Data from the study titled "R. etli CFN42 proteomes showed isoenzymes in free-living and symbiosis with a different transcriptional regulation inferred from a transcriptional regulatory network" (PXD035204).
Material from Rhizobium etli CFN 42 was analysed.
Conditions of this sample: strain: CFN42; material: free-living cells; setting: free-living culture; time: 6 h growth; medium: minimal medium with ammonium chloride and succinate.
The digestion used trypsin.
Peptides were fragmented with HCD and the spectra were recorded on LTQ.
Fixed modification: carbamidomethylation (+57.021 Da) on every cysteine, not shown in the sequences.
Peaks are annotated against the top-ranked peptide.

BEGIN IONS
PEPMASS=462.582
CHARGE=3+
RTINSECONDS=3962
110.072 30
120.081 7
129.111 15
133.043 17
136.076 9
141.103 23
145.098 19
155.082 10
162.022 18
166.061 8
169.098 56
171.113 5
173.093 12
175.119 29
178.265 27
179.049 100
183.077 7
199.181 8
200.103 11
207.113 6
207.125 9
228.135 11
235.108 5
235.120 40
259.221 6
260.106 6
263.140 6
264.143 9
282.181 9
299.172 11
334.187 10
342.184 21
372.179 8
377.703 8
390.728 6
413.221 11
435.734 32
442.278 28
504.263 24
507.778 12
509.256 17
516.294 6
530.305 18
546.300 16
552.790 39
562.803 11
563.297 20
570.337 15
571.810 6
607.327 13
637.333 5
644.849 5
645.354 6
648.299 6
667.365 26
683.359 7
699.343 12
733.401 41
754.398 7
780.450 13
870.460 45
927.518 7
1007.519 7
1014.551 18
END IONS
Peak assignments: y1 175.12, y4 530.31, y5 667.37, y5 2+ 334.19, y6 780.45, y6 2+ 390.73, y7 927.52, y8 1014.55, y8 2+ 507.78, y9 2+ 571.81, y10 2+ 607.33, b2 173.09, y9-H2O 2+ 562.80, y9-NH3 2+ 563.30, b2-H2O 155.08, a2 145.10, immonium H 110.07, immonium F 120.08
What it could be:
* ATAQSFLHNQIR, 0.99
PTMs: none; Molecular formula: C60H96N20O18; Monoisotopic mass: 1384.7211 Da; Intensity explained: 25%; Bond coverage: 8 of 11; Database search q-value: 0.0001; Organism: Rhizobium etli; Precursor neutral mass: 1384.724 Da; Residues whose order the peaks leave open: A1-T2, N9-I11